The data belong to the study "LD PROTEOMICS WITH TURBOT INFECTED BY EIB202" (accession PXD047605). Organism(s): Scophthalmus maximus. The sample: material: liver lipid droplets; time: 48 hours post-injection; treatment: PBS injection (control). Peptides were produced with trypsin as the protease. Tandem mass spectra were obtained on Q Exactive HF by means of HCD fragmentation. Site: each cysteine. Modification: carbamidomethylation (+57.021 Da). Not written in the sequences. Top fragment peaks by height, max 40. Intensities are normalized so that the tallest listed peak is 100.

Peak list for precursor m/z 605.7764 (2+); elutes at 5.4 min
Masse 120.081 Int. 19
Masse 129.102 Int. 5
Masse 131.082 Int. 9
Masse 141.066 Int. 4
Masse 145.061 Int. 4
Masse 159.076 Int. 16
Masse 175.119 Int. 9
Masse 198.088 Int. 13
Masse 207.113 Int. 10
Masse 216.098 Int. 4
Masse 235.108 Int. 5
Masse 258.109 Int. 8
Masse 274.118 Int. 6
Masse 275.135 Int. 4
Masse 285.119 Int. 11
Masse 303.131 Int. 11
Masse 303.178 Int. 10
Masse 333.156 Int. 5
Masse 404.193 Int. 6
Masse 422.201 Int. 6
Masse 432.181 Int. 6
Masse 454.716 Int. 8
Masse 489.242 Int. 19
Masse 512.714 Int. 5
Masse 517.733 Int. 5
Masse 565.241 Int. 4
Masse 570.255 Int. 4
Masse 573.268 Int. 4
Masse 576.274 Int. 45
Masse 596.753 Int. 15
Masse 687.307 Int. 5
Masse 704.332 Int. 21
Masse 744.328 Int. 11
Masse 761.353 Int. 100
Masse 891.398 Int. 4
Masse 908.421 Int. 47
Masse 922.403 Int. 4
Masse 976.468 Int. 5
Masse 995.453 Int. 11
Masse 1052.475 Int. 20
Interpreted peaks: {"imm. F": 120.081, "a2": 131.082, "b2-H2O": 141.066, "int. SG": 145.061, "b2": 159.076, "y1": 175.119, "b3-H2O": 198.088, "int. SF-CO": 207.113, "b3": 216.098, "int. SF": 235.108, "int. EQ": 258.109, "a4": 275.135, "b4-H2O": 285.119, "b4": 303.131, "y2": 303.178, "int. FGQ": 333.156, "y8^2": 454.716, "y4": 489.242, "y10-H2O^2": 517.733, "y11^2": 570.255, "y5": 576.274, "y6-NH3": 687.307, "y6": 704.332, "y7-NH3": 744.328, "y7": 761.353, "y8-NH3": 891.398, "y8": 908.421, "y9": 995.453, "y10": 1052.475}
Possible identities:
  ASGSFGQSGEQR, 99%
Mods: none; Formula: C48H75N17O20; Calculated mass: 1209.5374 Da; Precursor mass error: +0.7 ppm; Matched intensity: 87%; Measured neutral mass: 1209.538 Da; Order not fixed by the main ion series: G9-E10